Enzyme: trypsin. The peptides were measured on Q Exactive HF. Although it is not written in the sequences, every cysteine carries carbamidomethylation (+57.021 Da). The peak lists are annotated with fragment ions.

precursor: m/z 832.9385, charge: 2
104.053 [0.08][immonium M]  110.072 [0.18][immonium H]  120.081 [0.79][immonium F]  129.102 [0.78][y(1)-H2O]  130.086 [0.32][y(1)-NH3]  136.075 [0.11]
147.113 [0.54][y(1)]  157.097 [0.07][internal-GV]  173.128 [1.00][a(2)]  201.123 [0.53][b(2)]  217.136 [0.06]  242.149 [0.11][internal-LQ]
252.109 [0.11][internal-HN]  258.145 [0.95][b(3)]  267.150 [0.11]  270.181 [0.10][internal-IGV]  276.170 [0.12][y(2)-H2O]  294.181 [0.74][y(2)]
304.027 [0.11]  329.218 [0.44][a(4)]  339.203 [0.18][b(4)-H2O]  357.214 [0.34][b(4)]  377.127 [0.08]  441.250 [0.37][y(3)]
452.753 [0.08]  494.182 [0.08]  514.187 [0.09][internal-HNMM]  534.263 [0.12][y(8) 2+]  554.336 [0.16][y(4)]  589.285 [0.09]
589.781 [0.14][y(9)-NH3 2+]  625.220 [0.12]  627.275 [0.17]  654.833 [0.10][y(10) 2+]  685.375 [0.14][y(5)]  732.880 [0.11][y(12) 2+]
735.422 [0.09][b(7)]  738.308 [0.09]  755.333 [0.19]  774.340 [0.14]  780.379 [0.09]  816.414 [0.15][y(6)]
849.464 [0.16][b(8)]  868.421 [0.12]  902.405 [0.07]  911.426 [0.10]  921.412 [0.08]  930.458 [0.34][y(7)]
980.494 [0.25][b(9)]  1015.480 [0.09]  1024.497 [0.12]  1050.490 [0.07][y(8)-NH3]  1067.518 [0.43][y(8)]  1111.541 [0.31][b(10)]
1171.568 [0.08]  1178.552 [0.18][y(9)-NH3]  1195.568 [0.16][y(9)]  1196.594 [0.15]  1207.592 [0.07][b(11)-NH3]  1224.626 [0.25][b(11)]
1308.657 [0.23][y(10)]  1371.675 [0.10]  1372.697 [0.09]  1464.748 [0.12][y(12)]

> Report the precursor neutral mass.
1663.862 Da. Working: subtract the proton mass 1.00728 from the m/z, then multiply by 2.

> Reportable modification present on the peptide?
No modification to report.

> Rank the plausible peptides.
  SIGVLQHNMMLFFK - 99%